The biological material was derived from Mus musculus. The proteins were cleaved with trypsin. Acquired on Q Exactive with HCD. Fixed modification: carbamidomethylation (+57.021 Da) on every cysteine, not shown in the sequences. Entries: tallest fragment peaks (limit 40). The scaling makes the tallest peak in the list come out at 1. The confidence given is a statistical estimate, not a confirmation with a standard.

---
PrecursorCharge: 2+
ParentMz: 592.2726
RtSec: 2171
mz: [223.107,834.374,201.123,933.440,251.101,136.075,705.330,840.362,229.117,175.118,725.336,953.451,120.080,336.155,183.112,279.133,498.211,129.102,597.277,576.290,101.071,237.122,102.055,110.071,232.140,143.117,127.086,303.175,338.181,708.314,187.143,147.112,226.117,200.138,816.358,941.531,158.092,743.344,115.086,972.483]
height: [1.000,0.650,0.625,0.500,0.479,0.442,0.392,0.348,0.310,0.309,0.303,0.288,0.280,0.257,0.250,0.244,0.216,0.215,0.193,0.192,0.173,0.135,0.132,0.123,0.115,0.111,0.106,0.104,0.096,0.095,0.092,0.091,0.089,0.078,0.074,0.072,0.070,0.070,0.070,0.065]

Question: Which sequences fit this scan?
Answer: SLEENLCYR - high

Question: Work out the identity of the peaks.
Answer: 201.123 b2, 136.075 immonium Y, 175.118 y1, 725.336 y5, 183.112 b2-18, 498.211 y3, 102.055 immonium E, 338.181 y2, 708.314 y5-17, 158.092 y1-17